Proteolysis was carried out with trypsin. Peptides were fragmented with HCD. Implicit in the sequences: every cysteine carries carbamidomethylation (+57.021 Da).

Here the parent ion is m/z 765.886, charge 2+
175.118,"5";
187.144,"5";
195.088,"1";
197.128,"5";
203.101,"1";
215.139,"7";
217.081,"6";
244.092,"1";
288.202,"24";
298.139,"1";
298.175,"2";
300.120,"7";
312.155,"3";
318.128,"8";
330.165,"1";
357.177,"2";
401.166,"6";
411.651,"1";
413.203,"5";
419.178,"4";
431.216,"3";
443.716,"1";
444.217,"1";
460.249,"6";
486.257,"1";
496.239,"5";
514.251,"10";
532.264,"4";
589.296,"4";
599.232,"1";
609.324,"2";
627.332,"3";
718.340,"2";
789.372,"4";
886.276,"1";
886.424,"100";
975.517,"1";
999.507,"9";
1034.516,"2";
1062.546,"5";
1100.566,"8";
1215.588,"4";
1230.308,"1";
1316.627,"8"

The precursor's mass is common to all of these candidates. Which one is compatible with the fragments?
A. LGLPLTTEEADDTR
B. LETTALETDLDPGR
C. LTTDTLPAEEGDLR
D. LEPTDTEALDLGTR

LTTDTLPAEEGDLR, candidate C.

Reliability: 99%
Identified fragments:
175.118: y1
187.144: a2
197.128: b2-H2O
203.101: int. TT
215.139: b2
217.081: int. TD
288.202: y2
298.139: int. PAE
298.175: b3-H2O
300.120: int. TTD-H2O
312.155: int. DTL-H2O
318.128: int. TTD
330.165: int. DTL
413.203: b4-H2O
419.178: int. TTDT
431.216: b4
443.716: y8++
444.217: y8++ isotope
460.249: y4
514.251: b5-H2O
532.264: b5
589.296: y5
599.232: int. PAEEGD
627.332: b6-H2O
718.340: y6
789.372: y7
886.424: y8
999.507: y9
1100.566: y10
1215.588: y11
1316.627: y12